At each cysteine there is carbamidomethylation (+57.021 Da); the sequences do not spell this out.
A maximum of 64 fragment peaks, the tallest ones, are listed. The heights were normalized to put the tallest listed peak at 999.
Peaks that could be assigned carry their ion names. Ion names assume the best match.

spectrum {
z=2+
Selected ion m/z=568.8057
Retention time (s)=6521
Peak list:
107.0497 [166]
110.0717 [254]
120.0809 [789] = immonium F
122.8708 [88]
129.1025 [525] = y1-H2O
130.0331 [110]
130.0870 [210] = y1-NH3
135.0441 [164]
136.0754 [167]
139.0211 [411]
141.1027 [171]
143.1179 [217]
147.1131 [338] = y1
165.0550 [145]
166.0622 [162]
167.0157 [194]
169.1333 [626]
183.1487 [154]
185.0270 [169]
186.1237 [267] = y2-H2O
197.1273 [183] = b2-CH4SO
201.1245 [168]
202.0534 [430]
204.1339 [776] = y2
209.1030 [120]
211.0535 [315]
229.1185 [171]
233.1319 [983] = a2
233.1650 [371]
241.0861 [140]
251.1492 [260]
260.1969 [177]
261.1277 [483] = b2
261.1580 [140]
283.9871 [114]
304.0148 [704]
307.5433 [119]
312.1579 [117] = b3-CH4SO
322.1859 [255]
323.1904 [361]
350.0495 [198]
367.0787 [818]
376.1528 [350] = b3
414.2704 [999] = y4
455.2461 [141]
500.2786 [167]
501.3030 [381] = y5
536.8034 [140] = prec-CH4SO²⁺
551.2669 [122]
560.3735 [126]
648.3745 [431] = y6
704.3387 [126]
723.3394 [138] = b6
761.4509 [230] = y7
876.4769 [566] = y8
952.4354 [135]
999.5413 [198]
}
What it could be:
1. M[+15.9949]LDLFSPIGK: 99%
Modified residues: oxidation on M1
Formula: C52H85N11O15S
Calculated monoisotopic mass: 1135.5947 Da
Precursor mass error: +1.9 ppm
Intensity explained: 47%
Bond coverage: 7 of 9
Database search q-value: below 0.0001
Species: Helicobacter cinaedi
Neutral mass: 1135.597 Da
Stretches of unproven order: M1-L2, P7-I8

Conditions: The sample was obtained from Helicobacter cinaedi CCUG 18818 = ATCC BAA-847. Recorded for this sample: strain: ATCC BAA-847. Proteolysis: trypsin. Instrument for these spectra: Q Exactive HF.